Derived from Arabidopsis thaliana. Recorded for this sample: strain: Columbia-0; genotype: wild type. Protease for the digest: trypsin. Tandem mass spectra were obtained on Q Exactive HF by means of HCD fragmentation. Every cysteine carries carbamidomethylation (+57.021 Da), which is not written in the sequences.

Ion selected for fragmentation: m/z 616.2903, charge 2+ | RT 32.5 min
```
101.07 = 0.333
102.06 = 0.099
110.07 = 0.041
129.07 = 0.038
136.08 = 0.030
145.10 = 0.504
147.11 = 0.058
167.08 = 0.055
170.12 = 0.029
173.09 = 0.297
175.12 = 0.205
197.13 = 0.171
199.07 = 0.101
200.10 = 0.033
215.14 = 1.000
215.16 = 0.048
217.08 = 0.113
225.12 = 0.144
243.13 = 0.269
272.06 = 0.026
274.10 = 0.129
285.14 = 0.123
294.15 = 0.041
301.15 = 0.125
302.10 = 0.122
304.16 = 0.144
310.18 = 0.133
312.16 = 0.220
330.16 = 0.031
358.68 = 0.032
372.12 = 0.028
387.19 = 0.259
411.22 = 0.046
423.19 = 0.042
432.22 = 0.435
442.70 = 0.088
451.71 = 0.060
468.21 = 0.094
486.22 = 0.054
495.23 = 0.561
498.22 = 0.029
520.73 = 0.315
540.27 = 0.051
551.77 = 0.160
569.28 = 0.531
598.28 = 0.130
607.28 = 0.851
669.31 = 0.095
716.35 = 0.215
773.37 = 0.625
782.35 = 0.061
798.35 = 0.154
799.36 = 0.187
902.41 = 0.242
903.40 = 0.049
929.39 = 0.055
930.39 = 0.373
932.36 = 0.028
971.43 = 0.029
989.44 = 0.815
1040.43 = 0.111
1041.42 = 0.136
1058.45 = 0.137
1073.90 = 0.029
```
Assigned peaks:
mz,ion
175.12,y_1
304.16,y_2
432.22,y_3
569.28,y_4
716.35,y_5
358.68,y_5++
773.37,y_6
387.19,y_6++
902.41,y_7
451.71,y_7++
989.44,y_8
495.23,y_8++
551.77,y_9++
243.13,b_2
442.70,y_7-H2O++
971.43,y_8-H2O
486.22,y_8-H2O++
225.12,b_2-H2O
312.16,b_3-H2O
498.22,b_5-H2O
782.35,b_7-H2O
1040.43,b_9-NH3
520.73,b_9-NH3++
102.06,a_1
215.14,a_2
607.28,p-H2O++
199.07,internal SE-H2O
217.08,internal SE
274.10,internal SEG
101.07,imm Q
110.07,imm H
Candidate: ELSEGFHQER
Probability: 0.99
Mods: none
Matched intensity: 70%
Precursor neutral mass: 1230.566 Da
Residues the ladder does not order: none
Further peaks fit a co-eluting peptide: TAQMEEETYK [z=2] - y_1 147.11, b_2 173.09, b_3 301.15, y_2 310.18, y_3 411.22, y_4 540.27, y_5 669.31, y_6 798.35, y_7 929.39